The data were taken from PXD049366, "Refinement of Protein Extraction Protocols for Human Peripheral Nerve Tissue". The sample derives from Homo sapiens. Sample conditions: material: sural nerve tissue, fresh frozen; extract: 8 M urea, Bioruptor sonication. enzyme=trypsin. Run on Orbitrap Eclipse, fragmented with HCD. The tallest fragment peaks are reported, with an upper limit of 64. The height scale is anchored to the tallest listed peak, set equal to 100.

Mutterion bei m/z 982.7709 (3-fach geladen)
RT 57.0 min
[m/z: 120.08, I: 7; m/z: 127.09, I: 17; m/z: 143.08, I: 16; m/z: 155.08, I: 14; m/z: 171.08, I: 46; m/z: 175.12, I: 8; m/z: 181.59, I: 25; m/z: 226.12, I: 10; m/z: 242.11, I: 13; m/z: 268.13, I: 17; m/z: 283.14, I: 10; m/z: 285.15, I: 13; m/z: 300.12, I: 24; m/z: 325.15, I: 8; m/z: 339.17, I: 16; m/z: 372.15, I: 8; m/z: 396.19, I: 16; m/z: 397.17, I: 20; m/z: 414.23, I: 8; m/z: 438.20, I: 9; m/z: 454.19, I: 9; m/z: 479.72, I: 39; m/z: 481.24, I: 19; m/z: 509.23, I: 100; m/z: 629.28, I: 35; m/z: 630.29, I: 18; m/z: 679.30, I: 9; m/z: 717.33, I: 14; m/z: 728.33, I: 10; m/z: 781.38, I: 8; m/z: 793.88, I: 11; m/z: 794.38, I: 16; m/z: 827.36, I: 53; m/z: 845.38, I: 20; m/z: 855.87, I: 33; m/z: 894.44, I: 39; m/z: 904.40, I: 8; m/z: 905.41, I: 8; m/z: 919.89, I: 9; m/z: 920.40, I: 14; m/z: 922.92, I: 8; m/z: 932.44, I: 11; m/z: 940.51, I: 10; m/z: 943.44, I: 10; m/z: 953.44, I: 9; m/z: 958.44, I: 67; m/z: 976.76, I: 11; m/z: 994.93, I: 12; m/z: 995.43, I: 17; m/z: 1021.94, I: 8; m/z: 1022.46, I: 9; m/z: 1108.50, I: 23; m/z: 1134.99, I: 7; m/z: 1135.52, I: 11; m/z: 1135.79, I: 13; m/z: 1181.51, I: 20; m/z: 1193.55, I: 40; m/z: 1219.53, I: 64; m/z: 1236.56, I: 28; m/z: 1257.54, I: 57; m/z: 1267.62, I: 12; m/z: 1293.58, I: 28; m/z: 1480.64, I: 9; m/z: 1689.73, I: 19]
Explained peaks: 1219.53: y11-NH3; 855.87: b16^2; 1236.56: y11; 1108.50: y10; 1181.51: y21^2; 920.40: b17^2 M+1; 976.76: precursor-H2O^3; 919.89: b17^2; 175.12: y1; 120.08: imm(F)
What it could be:
#1 DAGMPIQGQPCFCKYAQGADSVEPMFR - possible